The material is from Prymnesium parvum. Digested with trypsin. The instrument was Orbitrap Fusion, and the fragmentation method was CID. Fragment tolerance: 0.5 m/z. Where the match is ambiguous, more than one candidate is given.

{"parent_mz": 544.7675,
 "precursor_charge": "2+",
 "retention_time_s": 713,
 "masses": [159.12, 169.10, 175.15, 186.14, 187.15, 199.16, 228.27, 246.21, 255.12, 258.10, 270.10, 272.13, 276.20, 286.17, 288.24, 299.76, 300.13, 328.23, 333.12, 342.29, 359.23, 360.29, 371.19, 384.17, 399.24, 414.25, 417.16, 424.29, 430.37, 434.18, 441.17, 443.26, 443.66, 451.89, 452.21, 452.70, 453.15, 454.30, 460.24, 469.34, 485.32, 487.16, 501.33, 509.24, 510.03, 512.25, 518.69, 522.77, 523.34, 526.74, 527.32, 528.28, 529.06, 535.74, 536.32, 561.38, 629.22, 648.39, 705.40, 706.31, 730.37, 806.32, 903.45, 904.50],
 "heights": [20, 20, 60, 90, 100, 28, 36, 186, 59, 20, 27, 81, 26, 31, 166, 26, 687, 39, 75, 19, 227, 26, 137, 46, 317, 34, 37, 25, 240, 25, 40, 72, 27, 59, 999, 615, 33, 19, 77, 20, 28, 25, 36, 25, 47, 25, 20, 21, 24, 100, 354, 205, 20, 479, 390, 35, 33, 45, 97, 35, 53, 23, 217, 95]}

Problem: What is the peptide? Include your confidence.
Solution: ANPTGSTTPSR (prob. 99%)

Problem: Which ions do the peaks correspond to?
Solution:
169.10 b2-NH3+
175.15 y1+
186.14 b2+
255.12 a3+
272.13 y5-H2O++
342.29 y3-NH3+
359.23 y3+
360.29 y3+ isotope
384.17 b4+
424.29 b5-NH3+
441.17 b5+
452.21 y9++
460.24 y4+
509.24 y10++
528.28 b6+
535.74 p-H2O++
561.38 y5+
629.22 b7+
648.39 y6+
705.40 y7+
706.31 y7+ isotope
730.37 b8+
903.45 y9+
904.50 y9+ isotope

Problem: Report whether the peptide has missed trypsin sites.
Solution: Zero.